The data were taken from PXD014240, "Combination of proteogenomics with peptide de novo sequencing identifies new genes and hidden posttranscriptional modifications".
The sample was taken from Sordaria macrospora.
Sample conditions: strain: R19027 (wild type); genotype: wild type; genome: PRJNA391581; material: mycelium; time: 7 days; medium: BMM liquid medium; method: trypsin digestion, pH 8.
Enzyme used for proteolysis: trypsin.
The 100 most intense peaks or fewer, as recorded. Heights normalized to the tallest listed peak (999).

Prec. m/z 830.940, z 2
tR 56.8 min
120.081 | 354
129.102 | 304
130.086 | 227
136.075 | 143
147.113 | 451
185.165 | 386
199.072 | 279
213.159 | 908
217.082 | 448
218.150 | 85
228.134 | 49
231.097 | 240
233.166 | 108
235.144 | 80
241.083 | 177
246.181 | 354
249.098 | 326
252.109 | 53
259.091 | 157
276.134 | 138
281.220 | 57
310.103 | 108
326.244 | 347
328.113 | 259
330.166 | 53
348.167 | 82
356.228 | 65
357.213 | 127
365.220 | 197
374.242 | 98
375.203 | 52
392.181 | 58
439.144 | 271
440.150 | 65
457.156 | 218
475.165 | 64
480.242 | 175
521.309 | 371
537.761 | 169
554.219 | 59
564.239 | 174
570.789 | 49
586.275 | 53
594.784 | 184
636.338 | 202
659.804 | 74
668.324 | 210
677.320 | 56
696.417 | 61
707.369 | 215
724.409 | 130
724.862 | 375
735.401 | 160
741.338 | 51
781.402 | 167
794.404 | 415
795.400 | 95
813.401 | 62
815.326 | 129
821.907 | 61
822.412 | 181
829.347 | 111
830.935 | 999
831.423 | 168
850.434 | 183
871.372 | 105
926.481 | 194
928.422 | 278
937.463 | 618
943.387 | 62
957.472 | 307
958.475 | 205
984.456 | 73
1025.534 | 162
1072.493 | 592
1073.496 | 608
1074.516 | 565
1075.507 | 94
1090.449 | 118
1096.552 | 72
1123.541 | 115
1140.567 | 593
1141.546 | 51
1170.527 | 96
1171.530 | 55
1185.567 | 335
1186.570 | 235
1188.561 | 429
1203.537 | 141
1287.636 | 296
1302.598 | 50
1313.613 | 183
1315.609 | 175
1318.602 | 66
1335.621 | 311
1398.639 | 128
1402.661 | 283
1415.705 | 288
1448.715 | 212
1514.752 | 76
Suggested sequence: VLLFNHSDVDFQVK
Match probability: 99%
Molecular formula: C77H117N19O22 | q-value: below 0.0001 | Source protein: Deoxyuridine 5'-triphosphate nucleotidohydrolase (SMACR_04883, A0A8S8ZXY1) | Taxon: Sordaria macrospora | Measured neutral mass: 1659.865 Da | Order taken from the database: none
Marked peaks: imm. F 120.08 | y1-H2O+ 129.10 | y1-NH3+ 130.09 | y1+ 147.11 | a2+ 185.17 | b2+ 213.16 | internal QV 228.13 | y2+ 246.18 | internal NH 252.11 | internal FQ 276.13 | b3+ 326.24 | y3-H2O+ 356.23 | y3-NH3+ 357.21 | y3+ 374.24 | internal LFN 375.20 | y4+ 521.31 | y9++ 537.76 | b10++ 570.79 | y10-NH3++ 586.28 | y10++ 594.78 | y5+ 636.34 | y11-NH3++ 659.80 | y11++ 668.32 | a6+ 696.42 | b6+ 724.41 | y12++ 724.86 | y6+ 735.40 | y13++ 781.40 | parent-NH3++ 822.41 | parent++ 830.94 | y7+ 850.43 | b8+ 926.48 | y8+ 937.46 | b9+ 1025.53 | y9+ 1074.52 | b10-NH3+ 1123.54 | b10+ 1140.57 | y10+ 1188.56 | b11+ 1287.64 | y11-NH3+ 1318.60 | y11+ 1335.62 | b12+ 1415.71 | y12+ 1448.72 | b13+ 1514.75
Likely interfering peptide: EESEIDYSNLDFAK, charge 2, m/z 830.37; its peaks: y2+ 218.15 | b2+ 259.09 | y3+ 365.22 | b4+ 475.17 | y4+ 480.24 | y6+ 707.37 | y7+ 794.40 | y8+ 957.47 | y9+ 1072.49